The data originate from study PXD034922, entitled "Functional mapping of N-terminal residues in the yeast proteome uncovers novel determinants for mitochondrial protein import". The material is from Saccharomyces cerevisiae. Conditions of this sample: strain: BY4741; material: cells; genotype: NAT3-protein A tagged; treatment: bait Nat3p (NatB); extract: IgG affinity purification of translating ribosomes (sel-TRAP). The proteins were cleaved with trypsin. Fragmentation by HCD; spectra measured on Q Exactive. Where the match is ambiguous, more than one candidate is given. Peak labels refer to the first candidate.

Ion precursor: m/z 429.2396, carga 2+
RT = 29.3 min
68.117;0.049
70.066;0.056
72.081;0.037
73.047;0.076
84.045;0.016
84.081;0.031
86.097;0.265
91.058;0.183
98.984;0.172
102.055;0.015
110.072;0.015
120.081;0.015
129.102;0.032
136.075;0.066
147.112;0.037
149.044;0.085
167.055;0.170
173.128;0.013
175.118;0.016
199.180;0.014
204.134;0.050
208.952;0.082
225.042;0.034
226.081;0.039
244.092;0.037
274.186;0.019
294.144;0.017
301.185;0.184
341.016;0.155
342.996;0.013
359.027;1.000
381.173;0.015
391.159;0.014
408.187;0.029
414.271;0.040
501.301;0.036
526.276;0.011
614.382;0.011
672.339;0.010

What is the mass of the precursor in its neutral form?
Applying (m/z − 1.00728) × 2 yields 856.465 Da.

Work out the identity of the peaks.
- 147.112: y1 +K
- 204.134: y2 +G
- 301.185: y3 +P
- 414.271: y4 +L
- 501.301: y5 +S
- 614.382: y6 +L
- 244.092: b2 +EN
- 129.102: y1-H2O
- 226.081: b2-H2O
- 102.055: a1
- 70.066: Imm-P
- 84.045: Imm-E-H2O
- 84.081: Imm-K-NH3
- 86.097: Imm-L/I

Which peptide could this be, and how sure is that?
ENLSLPGK [99%]

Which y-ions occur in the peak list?
y1, y2, y3, y4, y5 and y6.